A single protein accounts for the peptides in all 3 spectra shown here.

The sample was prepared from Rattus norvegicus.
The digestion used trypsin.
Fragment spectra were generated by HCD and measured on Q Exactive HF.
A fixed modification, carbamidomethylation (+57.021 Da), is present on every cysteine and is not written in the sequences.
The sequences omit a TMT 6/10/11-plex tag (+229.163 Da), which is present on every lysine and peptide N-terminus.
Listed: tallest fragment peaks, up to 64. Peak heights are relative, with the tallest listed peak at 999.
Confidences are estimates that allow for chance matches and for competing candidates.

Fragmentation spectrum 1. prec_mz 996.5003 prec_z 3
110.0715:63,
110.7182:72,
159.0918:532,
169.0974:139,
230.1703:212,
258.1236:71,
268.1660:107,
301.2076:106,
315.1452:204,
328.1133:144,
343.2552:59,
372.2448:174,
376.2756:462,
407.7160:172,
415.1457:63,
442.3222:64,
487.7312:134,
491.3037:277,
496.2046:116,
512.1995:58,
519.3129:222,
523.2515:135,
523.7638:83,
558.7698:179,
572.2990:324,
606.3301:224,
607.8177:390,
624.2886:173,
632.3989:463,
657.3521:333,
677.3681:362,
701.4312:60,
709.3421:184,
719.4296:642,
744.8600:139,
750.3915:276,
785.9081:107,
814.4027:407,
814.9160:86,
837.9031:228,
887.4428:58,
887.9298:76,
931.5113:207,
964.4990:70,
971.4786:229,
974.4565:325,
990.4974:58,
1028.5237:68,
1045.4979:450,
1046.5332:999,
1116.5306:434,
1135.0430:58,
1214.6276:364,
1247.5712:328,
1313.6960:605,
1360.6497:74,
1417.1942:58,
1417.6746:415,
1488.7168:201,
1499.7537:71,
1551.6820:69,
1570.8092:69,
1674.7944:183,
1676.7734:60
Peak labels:
110.07  imm H
159.09  imm W
169.10  int PA
230.17  tag ion
258.12  int WA
268.17  int PAV
301.21  b1+
315.15  int WAG
328.11  int PDD
372.24  b2+
376.28  y1+
407.72  y5++
415.15  int SPDD
487.73  y6++
491.30  y2+
496.20  int PDDPA
519.31  b3+
523.25  y7++
558.77  y8++
606.33  y3+
624.29  y9++
632.40  b4+
677.37  y4+
709.34  y11++
719.43  b5+
744.86  y12++
837.90  y13++
887.44  y14++
931.51  b7+
971.48  y16++
974.46  y6+
990.50  precursor-H2O+++
1028.52  b8-H2O+
1045.50  y7+
1046.53  b8+
1116.53  y8+
1135.04  y19++
1214.63  b10+
1247.57  y9+
1313.70  b11+
1360.65  y10+
1417.67  y11+
1488.72  y12+
1570.81  b13+
1674.79  y13+
Interpretation: AAFLSPDDPAVWAGLMAACHADDK 99%

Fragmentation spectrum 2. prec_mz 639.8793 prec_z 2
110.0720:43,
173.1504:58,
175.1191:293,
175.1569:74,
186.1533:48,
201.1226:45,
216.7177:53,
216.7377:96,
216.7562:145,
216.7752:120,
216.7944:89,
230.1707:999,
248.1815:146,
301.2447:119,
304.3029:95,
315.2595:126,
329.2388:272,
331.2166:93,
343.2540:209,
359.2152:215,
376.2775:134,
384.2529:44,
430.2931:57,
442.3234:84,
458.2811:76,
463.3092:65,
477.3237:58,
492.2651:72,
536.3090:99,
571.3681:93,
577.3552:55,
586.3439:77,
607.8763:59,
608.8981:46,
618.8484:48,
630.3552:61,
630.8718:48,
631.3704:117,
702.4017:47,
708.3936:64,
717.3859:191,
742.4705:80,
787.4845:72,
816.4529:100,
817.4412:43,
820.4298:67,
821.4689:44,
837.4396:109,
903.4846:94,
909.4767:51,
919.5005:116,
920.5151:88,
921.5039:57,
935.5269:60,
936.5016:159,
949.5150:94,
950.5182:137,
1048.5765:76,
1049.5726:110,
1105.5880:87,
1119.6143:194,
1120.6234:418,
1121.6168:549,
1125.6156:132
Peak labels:
230.17  tag ion
315.26  a1+
343.25  b1+
376.28  y1+
442.32  b2+
463.31  y2+
571.37  b3+
577.36  y3+
630.87  precursor-H2O++
631.37  precursor-NH3++
702.40  b4+
708.39  y4+
816.45  b5+
837.44  y5+
903.48  b6+
936.50  y6+
Interpretation: LVEMNSK 99%

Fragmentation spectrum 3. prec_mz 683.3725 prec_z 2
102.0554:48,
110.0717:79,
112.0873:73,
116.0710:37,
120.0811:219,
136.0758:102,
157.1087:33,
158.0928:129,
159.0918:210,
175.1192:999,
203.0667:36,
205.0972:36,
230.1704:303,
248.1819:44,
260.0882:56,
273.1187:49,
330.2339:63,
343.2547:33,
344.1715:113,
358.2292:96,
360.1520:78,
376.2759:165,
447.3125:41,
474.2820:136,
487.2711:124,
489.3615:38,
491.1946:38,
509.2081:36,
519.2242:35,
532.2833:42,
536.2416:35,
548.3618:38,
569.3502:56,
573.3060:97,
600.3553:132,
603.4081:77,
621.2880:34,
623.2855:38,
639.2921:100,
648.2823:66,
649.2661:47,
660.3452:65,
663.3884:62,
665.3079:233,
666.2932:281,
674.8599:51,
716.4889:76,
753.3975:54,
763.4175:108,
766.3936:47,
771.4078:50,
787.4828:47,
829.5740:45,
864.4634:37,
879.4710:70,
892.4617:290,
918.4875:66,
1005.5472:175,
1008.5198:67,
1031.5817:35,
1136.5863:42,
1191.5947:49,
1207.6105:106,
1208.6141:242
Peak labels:
102.06  imm E
112.09  imm R-NH3
136.08  imm Y
157.11  y1-H2O+
158.09  y1-NH3+
159.09  imm W
175.12  y1+
230.17  tag ion
330.23  a1+
344.17  y2-NH3+
358.23  b1+
474.28  y3+
487.27  b2+
600.36  b3+
674.86  precursor-NH3++
763.42  b4+
766.39  y5+
864.46  a5+
879.47  y6+
892.46  b5+
1005.55  b6+
1008.52  y7+
Interpretation: QELYELWR 99%

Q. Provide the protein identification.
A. SKI3 subunit of superkiller complex (Skic3, D3ZL50).